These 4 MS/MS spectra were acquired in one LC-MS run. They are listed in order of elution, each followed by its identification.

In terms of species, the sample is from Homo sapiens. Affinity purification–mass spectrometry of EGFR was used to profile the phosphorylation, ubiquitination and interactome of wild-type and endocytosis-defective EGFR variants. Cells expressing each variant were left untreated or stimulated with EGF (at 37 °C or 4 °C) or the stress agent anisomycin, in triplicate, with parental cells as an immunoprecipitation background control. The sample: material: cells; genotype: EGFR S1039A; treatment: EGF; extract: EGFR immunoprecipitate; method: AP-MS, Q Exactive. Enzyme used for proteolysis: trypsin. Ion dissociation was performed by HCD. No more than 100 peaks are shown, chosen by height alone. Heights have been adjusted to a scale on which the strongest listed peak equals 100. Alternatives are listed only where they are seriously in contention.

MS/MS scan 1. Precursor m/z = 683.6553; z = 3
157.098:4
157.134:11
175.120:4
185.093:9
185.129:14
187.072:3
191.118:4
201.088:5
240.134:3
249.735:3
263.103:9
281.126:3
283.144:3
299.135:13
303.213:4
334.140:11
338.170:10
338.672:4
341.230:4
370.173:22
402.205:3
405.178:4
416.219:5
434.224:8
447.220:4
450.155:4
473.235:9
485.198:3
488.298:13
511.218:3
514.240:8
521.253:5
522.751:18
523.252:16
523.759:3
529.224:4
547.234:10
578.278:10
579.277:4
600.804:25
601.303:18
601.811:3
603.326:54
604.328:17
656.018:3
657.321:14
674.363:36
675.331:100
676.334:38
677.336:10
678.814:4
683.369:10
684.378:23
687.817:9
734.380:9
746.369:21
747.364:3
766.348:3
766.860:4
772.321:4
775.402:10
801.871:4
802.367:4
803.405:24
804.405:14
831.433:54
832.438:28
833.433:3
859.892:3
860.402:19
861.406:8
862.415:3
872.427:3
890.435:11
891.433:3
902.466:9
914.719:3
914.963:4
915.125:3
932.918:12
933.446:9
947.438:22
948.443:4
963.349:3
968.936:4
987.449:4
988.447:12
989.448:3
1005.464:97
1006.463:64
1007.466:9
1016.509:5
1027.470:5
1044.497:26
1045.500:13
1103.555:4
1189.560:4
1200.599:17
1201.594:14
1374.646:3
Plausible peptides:
* RIAFDAESDPSNAPGSGTEK (fairly confident)
Order not fixed by the main ion series: R1-A3, G17-K20
Peaks accounted for:
y(7) 675.331
b(9) 1005.464
b(9) M+1 1006.463
b(5) 603.326
y(7) M+1 676.334
b(6) 674.363
y(11) 1044.497
b(7) 803.405
internal PSNA 370.173
y(10) 947.438
y(8) 746.369
y(9) 860.402
y(11)++ 522.751
b(5) M+1 604.328
y(11)++ M+1 523.252
internal IA 185.129
y(7)-H2O 657.321
b(7) M+1 804.405
b(4) 488.298
y(11) M+1 1045.500
internal PSN 299.135
b(9)-NH3 988.447
internal IA-CO 157.134
internal AFD 334.140
b(8) 890.435
y(7) M+2 677.336
y(7)++ 338.170
y(6) 578.278
b(13)++ 687.817
internal PS 185.093
b(9) M+2 1007.466
internal FD 263.103
y(11)-NH3++ 514.240
y(4) 434.224
y(9) M+1 861.406
y(4)-H2O 416.219
internal AE 201.088
y(11)-NH3 1027.470
y(5) 521.253
internal AFDA 405.178
y(6) M+1 579.277
internal PS-CO 157.098
y(7)++ M+1 338.672
y(10) M+1 948.443
b(9)-H2O 987.449
internal PGSGTE 529.224
b(13)-H2O++ 678.814
b(3) 341.230
b(11) 1189.560
b(9)-NH3 M+1 989.448
b(8) M+1 891.433
b(8)-H2O 872.427
y(9) M+2 862.415
y(11)++ M+2 523.759
internal DA 187.072
internal PSN-H2O 281.126
b(7)++ 402.205

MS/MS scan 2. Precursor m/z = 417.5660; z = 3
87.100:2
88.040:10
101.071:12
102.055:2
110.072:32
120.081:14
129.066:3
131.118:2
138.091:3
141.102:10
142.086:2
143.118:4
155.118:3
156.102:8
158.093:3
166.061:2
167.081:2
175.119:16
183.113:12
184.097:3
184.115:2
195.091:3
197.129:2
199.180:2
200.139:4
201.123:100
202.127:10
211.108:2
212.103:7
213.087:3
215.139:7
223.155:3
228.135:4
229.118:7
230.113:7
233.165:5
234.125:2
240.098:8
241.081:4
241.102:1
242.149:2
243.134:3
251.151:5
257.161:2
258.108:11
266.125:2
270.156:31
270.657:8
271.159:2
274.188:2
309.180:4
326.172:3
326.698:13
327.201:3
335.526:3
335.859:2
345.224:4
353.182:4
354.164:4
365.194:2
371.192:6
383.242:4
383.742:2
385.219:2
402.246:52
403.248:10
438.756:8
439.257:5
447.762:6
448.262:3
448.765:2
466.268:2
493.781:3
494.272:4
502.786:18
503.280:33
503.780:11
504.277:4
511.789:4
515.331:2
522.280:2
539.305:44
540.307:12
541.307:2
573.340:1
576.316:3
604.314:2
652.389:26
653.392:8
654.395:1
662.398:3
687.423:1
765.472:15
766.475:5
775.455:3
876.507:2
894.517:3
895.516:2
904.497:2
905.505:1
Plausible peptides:
* N(deam)LQEILHGAVR (fairly confident)
Taxon: Homo sapiens | Order not fixed by the main ion series: N1-L2
Peaks accounted for:
a(2) 201.123
y(4) 402.246
y(5) 539.305
y(9)-NH3++ 503.280
imm(H) 110.072
y(5)++ 270.156
y(6) 652.389
y(9)-H2O++ 502.786
y(1) 175.119
y(7) 765.472
y(6)++ 326.698
imm(Q) 101.071
y(5) M+1 540.307
y(9)-NH3++ M+1 503.780
internal QE 258.108
a(1) 88.040
y(4) M+1 403.248
a(2) M+1 202.127
internal QE-H2O 240.098
y(6) M+1 653.392
y(8)-H2O++ 438.756
y(5)++ M+1 270.657
internal EI-CO 215.139
b(2) 229.118
internal QE-CO 230.113
y(8)++ 447.762
internal LQE 371.192
y(8)-H2O++ M+1 439.257
y(7) M+1 766.475
internal LH 251.151
y(7)++ 383.242
internal LQE-H2O 353.182
y(3) 345.224
internal GAV 228.135
y(9)++ 511.789
y(1)-NH3 158.093
internal EI 243.134
y(8)++ M+1 448.262
y(8) 894.517
y(6)++ M+1 327.201
internal GA 129.066
internal LH-CO 223.155
y(4)-NH3 385.219
y(2)-NH3 257.161
internal HGA 266.125
y(5)-NH3 522.280
y(2) 274.188
internal LQ 242.149
internal HGAV 365.194
y(7)++ M+1 383.742
y(8)++ M+2 448.765
y(5) M+2 541.307
imm(E) 102.055
b(2)-H2O 211.108
y(8)-H2O 876.507
y(5)++ M+2 271.159
y(8) M+1 895.516
y(6) M+2 654.395
internal QE-H2O M+1 241.102

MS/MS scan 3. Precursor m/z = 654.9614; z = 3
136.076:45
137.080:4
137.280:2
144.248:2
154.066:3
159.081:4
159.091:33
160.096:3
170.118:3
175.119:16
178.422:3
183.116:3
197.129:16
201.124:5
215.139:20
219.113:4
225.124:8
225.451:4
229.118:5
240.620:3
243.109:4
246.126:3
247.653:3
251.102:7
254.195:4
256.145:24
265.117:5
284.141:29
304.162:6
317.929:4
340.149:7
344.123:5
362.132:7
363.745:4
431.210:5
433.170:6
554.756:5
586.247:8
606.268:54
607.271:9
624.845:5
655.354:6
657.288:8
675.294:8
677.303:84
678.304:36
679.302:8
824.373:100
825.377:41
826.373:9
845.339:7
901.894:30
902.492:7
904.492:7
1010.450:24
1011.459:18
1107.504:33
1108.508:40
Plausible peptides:
* EIDYTAYPWFAGNMER (fairly confident)
Taxon: Homo sapiens | Order not fixed by the main ion series: E1-Y7, G12-M14
Peaks accounted for:
y(7) 824.373
y(6) 677.303
y(5) 606.268
imm(Y) 136.076
y(7) M+1 825.377
y(9) M+1 1108.508
y(6) M+1 678.304
imm(W) 159.091
y(9) 1107.504
internal PW 284.141
y(8) 1010.450
internal PW-CO 256.145
a(2) 215.139
y(8) M+1 1011.459
y(1) 175.119
y(7) M+2 826.373
y(5) M+1 607.271
y(6) M+2 679.302
b(6)-H2O 675.294
b(2)-H2O 225.124
b(3)-H2O 340.149
y(2) 304.162
internal ID-CO 201.124
internal ID 229.118
internal PWF 431.210
internal YT 265.117
internal AGN 243.109
imm(Y) M+1 137.080
internal FA 219.113
imm(W) M+1 160.096

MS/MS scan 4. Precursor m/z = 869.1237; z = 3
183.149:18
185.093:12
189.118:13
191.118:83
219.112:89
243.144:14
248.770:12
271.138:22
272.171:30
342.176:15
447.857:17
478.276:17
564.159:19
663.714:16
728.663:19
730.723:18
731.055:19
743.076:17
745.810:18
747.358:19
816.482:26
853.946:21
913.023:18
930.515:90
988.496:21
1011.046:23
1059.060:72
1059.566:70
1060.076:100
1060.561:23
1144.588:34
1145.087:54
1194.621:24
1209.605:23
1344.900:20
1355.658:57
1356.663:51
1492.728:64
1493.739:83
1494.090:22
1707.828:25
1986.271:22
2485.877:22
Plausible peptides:
* AFVGNPSLITIHFYDNPIQFVGR (fairly confident)
Taxon: Homo sapiens | Order not fixed by the main ion series: A1-F2, G4-N5, P6-I9, T10-I11, F13-D15, P17-Q19, F20-R23
Peaks accounted for:
y(18)++ M+2 1060.076
y(8) 930.515
b(2) 219.112
a(2) 191.118
y(12) M+1 1493.739
y(18)++ 1059.060
y(18)++ M+1 1059.566
y(12) 1492.728
y(11) 1355.658
y(20)++ M+1 1145.087
y(11) M+1 1356.663
y(20)++ 1144.588
y(7) 816.482
internal VGN 271.138
y(14)++ 853.946
y(4) 478.276
internal PS 185.093